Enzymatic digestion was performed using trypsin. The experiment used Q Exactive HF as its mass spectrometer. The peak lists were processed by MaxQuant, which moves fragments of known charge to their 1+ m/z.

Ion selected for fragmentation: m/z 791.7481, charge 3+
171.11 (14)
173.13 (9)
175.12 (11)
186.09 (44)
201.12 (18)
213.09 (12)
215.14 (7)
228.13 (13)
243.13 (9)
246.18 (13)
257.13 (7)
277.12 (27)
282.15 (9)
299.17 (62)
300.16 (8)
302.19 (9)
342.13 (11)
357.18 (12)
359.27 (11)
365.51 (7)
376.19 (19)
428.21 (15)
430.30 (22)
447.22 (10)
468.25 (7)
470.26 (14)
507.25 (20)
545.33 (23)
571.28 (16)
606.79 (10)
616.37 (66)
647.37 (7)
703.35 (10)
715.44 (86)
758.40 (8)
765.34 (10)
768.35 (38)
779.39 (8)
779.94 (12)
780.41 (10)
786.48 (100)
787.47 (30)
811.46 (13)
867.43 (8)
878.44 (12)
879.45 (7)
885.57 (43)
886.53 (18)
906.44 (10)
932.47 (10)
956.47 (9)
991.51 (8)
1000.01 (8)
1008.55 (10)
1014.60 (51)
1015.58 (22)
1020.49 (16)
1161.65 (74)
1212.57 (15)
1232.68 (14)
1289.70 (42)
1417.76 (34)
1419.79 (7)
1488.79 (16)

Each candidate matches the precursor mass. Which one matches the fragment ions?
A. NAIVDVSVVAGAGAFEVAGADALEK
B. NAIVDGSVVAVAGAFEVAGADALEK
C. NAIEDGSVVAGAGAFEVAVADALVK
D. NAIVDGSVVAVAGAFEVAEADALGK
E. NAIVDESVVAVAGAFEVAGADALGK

The answer is C, NAIEDGSVVAGAGAFEVAVADALVK.

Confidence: 99%
Annotation: {"171.11": "internal VA", "186.09": "b2", "215.14": "internal IE-CO", "228.13": "internal VAG", "243.13": "internal IE", "246.18": "y2", "257.13": "internal AGAG", "277.12": "internal FE", "282.15": "b3-NH3", "299.17": "b3", "357.18": "internal AVAD", "359.27": "y3", "428.21": "b4", "430.30": "y4", "447.22": "internal AFEV", "545.33": "y5", "616.37": "y6", "715.44": "y7", "768.35": "b8-H2O", "786.48": "y8", "867.43": "b9-H2O", "956.47": "b10", "1014.60": "y10", "1161.65": "y11", "1212.57": "b14", "1232.68": "y12", "1289.70": "y13", "1417.76": "y15", "1488.79": "y16"}